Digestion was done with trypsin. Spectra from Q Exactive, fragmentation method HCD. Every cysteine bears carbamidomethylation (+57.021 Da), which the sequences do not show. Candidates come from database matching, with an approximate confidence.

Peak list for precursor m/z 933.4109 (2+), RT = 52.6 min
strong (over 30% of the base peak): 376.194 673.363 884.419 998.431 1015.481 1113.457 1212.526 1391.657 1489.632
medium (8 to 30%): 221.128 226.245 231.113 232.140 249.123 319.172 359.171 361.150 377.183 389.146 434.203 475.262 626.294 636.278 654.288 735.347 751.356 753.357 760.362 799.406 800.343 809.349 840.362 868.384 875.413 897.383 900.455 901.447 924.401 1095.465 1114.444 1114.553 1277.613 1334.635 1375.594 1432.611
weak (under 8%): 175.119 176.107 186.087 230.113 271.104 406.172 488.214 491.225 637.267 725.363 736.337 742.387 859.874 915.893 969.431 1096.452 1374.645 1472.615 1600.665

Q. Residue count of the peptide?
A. Peptide length = 18 residues.

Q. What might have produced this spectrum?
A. FTQGGYVDTGS[Phospho]PTVGSGR
ID confidence: 0.99
Other candidates: -

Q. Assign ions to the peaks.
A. y1 (175.119) | int QG (186.087) | a2 (221.128) | int TQ (230.113) | b2-H2O (231.113) | y2 (232.140) | b2 (249.123) | y3 (319.172) | b3-H2O (359.171) | y4 (376.194) | b3 (377.183) | int QGGY (406.172) | b4 (434.203) | y5 (475.262) | b5 (491.225) | a6 (626.294) | b6-H2O (636.278) | b6-NH3 (637.267) | b6 (654.288) | y7 (673.363) | a7 (725.363) | b7-H2O (735.347) | b7-NH3 (736.337) | y8-H3PO4 (742.387) | b7 (753.357) | y16-H3PO4^2 (760.362) | y9-H3PO4 (799.406) | y16-H2O^2 (800.343) | y16^2 (809.349) | y8 (840.362) | y17^2 (859.874) | b8 (868.384) | precursor-H3PO4^2 (884.419) | y9 (897.383) | y10-H3PO4 (900.455) | precursor-H2O^2 (924.401) | b9 (969.431) | y10 (998.431) | y11-H3PO4 (1015.481) | b11-H3PO4 (1095.465) | y11 (1113.457) | y12-H3PO4 (1114.553) | y12 (1212.526) | y13-H3PO4 (1277.613) | y14-H3PO4 (1334.635) | y13 (1375.594) | y15-H3PO4 (1391.657) | y14 (1432.611) | b14-H2O (1472.615) | y15 (1489.632) | y16-NH3 (1600.665)

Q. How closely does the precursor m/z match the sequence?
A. m/z calculated: 933.4069. Resulting error: +4.3 ppm.

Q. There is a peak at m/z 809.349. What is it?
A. m/z 809.349: y16^2, the last 16 residues (QGGYVDTGSPTVGSGR), charge 2+.

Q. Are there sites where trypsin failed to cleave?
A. Zero missed sites.